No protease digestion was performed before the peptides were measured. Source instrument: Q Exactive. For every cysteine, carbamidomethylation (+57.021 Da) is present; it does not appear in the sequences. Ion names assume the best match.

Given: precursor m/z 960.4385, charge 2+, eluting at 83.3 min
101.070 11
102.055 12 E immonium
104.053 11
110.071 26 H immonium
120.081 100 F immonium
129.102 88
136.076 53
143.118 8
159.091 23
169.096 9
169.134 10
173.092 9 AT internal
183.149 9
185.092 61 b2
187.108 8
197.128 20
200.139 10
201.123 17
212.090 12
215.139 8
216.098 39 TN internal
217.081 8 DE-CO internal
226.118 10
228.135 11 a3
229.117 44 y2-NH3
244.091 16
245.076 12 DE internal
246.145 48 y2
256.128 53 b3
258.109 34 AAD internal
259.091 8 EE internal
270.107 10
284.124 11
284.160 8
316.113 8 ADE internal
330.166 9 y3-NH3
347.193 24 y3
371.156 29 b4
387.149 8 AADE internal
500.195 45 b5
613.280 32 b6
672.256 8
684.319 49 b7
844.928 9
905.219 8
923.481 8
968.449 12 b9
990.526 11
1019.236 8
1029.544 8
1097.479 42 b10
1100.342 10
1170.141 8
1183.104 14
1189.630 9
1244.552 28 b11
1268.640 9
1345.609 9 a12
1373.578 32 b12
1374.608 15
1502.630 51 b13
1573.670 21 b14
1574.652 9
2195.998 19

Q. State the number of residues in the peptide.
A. It contains 17 residues.

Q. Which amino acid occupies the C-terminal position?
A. L/I = leucine or isoleucine.

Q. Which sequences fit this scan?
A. (+42.01)-AAADELAFHEFEEATNL
Confidence: secure, 99%

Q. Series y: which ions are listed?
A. y2 and y3.

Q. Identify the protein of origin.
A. Protein YIPF2 (Yipf2, Q99LP8), residues 2 to 18.